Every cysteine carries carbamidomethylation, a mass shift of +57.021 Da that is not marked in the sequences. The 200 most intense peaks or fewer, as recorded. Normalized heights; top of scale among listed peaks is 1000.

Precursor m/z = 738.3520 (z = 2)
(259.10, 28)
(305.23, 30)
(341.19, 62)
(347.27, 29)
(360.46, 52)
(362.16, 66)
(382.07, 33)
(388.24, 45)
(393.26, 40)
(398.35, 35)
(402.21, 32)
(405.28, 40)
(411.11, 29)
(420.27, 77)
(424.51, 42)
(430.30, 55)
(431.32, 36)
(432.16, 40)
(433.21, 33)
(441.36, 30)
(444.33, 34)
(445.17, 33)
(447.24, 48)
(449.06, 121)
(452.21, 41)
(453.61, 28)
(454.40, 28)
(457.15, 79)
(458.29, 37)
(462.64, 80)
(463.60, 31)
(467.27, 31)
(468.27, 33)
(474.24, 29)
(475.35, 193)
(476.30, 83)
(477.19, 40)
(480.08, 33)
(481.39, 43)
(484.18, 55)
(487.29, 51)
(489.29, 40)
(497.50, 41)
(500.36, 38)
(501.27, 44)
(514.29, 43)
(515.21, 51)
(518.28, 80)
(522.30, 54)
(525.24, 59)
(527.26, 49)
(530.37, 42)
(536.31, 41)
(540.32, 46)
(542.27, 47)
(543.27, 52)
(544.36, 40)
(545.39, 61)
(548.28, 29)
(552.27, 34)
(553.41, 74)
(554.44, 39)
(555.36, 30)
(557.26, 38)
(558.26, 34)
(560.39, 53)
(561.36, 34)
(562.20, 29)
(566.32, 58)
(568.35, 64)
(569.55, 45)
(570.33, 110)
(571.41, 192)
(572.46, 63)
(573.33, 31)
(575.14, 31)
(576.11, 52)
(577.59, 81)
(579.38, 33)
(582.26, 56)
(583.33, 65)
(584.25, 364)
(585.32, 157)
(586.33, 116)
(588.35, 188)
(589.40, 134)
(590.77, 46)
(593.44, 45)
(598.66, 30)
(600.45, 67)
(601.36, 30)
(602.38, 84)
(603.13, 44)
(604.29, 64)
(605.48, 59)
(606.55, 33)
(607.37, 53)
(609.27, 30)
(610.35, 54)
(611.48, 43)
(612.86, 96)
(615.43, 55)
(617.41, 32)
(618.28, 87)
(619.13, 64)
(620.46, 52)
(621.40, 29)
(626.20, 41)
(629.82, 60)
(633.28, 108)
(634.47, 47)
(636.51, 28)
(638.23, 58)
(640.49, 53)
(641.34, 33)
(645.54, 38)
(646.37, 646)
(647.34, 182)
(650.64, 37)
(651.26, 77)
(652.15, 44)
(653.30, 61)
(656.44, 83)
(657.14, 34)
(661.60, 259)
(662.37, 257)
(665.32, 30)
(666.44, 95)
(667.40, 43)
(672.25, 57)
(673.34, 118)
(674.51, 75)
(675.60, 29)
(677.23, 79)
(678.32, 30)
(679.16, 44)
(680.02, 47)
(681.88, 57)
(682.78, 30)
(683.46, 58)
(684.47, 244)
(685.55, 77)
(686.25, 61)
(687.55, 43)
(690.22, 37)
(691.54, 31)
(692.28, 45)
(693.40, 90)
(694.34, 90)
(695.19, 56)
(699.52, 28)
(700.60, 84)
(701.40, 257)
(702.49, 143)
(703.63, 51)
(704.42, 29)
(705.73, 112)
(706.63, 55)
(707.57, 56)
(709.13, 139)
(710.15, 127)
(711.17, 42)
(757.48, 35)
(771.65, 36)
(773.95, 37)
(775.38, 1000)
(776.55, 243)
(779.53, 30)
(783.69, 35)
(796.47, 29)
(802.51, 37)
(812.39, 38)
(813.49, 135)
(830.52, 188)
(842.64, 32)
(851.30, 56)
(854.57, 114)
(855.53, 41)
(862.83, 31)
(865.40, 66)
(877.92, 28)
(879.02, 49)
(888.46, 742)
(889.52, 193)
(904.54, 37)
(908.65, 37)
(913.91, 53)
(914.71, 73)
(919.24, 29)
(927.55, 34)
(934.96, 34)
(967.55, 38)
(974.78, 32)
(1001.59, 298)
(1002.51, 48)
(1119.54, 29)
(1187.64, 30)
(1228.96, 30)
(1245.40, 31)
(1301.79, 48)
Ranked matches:
1. SCNLLIEPEMNR [0.99]
Formula: C60H102N18O21S2; Theoretical neutral mass: 1474.6908 Da; Share of listed intensity explained: 37%; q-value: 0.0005; Observed mass: 1474.689 Da; Order not fixed by the main ion series: S1-N3, N11-R12
Peak identities:
- 362.16: b(3)
- 420.27: y(3)
- 447.24: a(4)
- 475.35: b(4)
- 476.30: b(4) 13C
- 560.39: a(5)
- 570.33: b(5)-18
- 571.41: b(5)-17
- 572.46: b(5)-17 13C
- 588.35: b(5)
- 646.37: y(5)
- 647.34: y(5) 13C
- 683.46: b(6)-18
- 684.47: b(6)-17
- 685.55: b(6)-17 13C
- 701.40: b(6)
- 702.49: b(6) 13C
- 775.38: y(6)
- 776.55: y(6) 13C
- 813.49: b(7)-17
- 830.52: b(7)
- 888.46: y(7)
- 889.52: y(7) 13C
- 927.55: b(8)
- 1001.59: y(8)
- 1002.51: y(8) 13C
- 1187.64: b(10)

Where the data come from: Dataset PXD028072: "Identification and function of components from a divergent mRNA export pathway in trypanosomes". Organism(s): Trypanosoma cruzi Dm28c. Sample details: strain: Dm28c; genotype: wild type. The digestion used trypsin. Measurements were performed with LTQ Orbitrap XL ETD as the instrument. Low-resolution MS/MS; allow 0.5 m/z on fragment masses.